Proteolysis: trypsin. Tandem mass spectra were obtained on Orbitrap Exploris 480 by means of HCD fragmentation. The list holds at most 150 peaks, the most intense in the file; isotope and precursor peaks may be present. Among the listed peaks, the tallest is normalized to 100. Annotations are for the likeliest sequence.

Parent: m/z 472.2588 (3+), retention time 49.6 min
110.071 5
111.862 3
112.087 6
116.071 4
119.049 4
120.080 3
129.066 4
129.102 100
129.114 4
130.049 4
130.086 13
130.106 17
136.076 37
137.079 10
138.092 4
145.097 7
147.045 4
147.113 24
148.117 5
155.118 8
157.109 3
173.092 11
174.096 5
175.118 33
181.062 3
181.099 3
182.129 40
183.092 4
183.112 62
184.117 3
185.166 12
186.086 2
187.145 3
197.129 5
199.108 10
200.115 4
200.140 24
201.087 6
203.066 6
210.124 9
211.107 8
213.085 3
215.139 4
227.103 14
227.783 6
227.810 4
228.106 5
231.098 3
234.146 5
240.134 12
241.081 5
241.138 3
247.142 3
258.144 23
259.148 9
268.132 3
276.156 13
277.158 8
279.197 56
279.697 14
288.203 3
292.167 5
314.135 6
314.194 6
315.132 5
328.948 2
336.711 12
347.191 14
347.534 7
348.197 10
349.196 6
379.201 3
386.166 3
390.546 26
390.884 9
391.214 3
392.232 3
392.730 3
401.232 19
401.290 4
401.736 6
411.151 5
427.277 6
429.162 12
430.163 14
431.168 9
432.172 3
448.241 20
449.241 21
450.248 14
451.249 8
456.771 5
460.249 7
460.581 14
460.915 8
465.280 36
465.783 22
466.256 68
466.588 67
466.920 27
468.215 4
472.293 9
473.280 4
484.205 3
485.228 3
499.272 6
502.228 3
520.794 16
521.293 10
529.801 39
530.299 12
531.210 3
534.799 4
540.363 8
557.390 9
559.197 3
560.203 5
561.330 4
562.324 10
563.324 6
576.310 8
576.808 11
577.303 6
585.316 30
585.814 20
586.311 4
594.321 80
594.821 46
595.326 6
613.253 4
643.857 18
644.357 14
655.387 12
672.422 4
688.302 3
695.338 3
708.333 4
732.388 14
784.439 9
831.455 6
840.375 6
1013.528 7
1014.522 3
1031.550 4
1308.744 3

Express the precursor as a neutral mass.
M = (m/z − 1.00728) × 3 = 1413.755 Da.

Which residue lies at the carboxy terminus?
It is arginine (R).

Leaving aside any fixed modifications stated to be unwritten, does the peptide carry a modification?
No reportable modification.

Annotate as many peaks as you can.
y9++	594.321
prec-H2O+++	466.256
prec-H2O+++ M+1	466.588
y4++	279.197
y9++ M+1	594.821
y8++	529.801
y7++	465.280
y1	175.118
y9-H2O++	585.316
prec-H2O+++ M+2	466.920
a2	200.140
int(EK)	258.144
y7++ M+1	465.783
y9-H2O++ M+1	585.814
y6++	401.232
y10++	643.857
y8-H2O++	520.794
y4++ M+1	279.697
y10++ M+1	644.357
int(EK-H2O)	240.134
y8++ M+1	530.299
y5-NH3	655.387
y5++	336.711
y8-H2O++ M+1	521.293
b2-H2O	210.124
y4	557.390
int(EK) M+1	259.148
b2-NH3	211.107
y4-NH3	540.363
R-NH3 immonium	112.087
y3-NH3	427.277
y6++ M+1	401.736
y9++ M+2	595.326
b7-H2O	840.375
y2-NH3	314.194
y7-NH3++	456.771
y9-H2O++ M+2	586.311
R immonium	129.114
int(EK-H2O) M+1	241.138
y1-H2O	157.109
y6-H2O++	392.232

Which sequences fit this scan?
QVEEKEDLLRR, probability 99%

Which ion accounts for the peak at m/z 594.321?
The ion y9++ accounts for m/z 594.321: the last 9 residues (EEKEDLLRR), charge 2+.

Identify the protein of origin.
Swi5-dependent recombination DNA repair protein 1 homolog (Sfr1, Q8BP27), residues 235 to 245.

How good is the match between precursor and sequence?
The m/z should be 472.2598 in theory, so the error is -2.1 ppm.

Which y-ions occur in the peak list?
y1, y4, y5, y6, y7, y8, y9 and y10.